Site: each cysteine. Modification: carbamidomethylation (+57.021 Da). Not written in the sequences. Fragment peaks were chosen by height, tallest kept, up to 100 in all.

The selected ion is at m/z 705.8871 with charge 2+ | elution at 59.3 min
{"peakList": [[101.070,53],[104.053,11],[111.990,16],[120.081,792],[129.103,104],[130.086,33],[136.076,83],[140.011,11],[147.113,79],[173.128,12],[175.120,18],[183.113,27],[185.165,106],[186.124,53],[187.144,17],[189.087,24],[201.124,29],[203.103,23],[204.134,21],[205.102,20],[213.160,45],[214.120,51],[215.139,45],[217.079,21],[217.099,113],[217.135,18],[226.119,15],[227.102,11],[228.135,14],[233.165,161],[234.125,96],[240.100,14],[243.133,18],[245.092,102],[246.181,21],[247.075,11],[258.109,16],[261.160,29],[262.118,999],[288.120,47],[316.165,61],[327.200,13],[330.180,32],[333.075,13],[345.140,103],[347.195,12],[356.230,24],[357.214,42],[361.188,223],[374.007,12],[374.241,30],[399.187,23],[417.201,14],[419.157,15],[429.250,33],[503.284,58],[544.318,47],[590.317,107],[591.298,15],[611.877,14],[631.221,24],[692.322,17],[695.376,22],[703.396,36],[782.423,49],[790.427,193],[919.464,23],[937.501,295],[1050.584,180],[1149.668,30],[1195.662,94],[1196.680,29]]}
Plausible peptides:
1) FNVIFSLSEQVK: near certain, 99%
Modifications: none
Molecular formula: C66H103N15O19
Monoisotopic mass: 1409.7555 Da
Mass error: +3.0 ppm
Cleavages seen: 10 of 11
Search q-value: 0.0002
Neutral mass: 1409.760 Da
Residues whose order the peaks leave open: F1-N2
Annotation:
m/z 262.118: b2
m/z 120.081: immonium F
m/z 937.501: y8
m/z 361.188: b3
m/z 790.427: y7
m/z 1050.584: y9
m/z 233.165: int. IF-CO
m/z 590.317: y5
m/z 185.165: int. VI-CO
m/z 129.103: y1-H2O
m/z 345.140: int. SEQ
m/z 245.092: b2-NH3
m/z 234.125: a2
m/z 147.113: y1
m/z 503.284: y4
m/z 186.124: int. NV-CO
m/z 101.070: immonium Q
m/z 214.120: int. NV
m/z 213.160: int. VI
m/z 357.214: y3-NH3
m/z 703.396: y6
m/z 130.086: y1-NH3
m/z 374.241: y3
m/z 261.160: int. IF
m/z 201.124: int. SL
m/z 183.113: int. SL-H2O
m/z 356.230: y3-H2O
m/z 246.181: y2
m/z 258.109: int. EQ
m/z 228.135: int. QV
m/z 417.201: int. SLSE
m/z 240.100: int. EQ-H2O
m/z 173.128: int. SL-CO

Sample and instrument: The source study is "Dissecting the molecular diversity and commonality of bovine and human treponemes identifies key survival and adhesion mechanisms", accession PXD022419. The peptides come from proteins digested with trypsin. Recorded on Q Exactive.